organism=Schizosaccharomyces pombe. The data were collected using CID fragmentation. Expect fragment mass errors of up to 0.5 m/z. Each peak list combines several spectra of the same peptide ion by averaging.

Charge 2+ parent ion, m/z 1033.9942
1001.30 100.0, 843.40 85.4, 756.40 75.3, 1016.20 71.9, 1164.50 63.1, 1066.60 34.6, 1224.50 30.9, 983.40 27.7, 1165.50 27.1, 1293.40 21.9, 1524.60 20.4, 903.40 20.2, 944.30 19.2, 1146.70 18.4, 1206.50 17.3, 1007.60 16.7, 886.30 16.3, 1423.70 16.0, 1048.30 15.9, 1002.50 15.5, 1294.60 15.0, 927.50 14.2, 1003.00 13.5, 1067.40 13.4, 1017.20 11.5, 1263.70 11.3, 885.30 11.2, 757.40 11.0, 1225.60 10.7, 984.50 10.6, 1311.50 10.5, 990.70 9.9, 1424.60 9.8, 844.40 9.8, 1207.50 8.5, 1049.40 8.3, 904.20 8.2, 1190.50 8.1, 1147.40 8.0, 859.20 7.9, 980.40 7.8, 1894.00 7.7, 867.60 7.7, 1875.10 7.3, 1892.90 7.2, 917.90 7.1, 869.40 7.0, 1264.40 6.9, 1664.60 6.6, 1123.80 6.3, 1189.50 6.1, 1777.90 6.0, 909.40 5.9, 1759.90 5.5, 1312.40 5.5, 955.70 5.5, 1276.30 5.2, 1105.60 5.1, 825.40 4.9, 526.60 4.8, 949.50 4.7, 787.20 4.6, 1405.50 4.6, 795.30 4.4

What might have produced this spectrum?
DVTNLTC[+57.0215]VYGTSPQQLDR, probability 0.99

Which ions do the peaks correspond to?
* 756.40 = y6+
* 757.40 = y6+ iso1
* 787.20 = b7-NH3+
* 825.40 = y7-H2O+
* 843.40 = y7+
* 844.40 = y7+ iso1
* 867.60 = y15-H2O++
* 885.30 = b8-H2O+
* 886.30 = b8-NH3+
* 903.40 = b8+
* 917.90 = y16-H2O++
* 944.30 = y8+
* 983.40 = y9-H2O+
* 984.50 = y9-H2O+ iso1
* 1001.30 = y9+
* 1048.30 = b9-H2O+
* 1066.60 = b9+
* 1067.40 = b9+ iso1
* 1105.60 = b10-H2O+
* 1147.40 = y10-NH3+
* 1164.50 = y10+
* 1165.50 = y10+ iso1
* 1206.50 = b11-H2O+
* 1224.50 = b11+
* 1225.60 = b11+ iso1
* 1263.70 = y11+
* 1293.40 = b12-H2O+
* 1311.50 = b12+
* 1312.40 = b12+ iso1
* 1405.50 = y12-H2O+
* 1423.70 = y12+
* 1424.60 = y12+ iso1
* 1524.60 = y13+
* 1664.60 = b15+
* 1759.90 = b16-H2O+
* 1777.90 = b16+
* 1892.90 = b17+
* 1894.00 = b17+ iso1

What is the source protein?
Protein csx2 (csx2, Q9UUE2), residues 90 to 107.

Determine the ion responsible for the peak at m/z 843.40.
m/z: 843.40 | Ion: y7+ | Description: the last 7 residues (SPQQLDR), charge 1+

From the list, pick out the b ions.
b8, b9, b11, b12, b15, b16 and b17.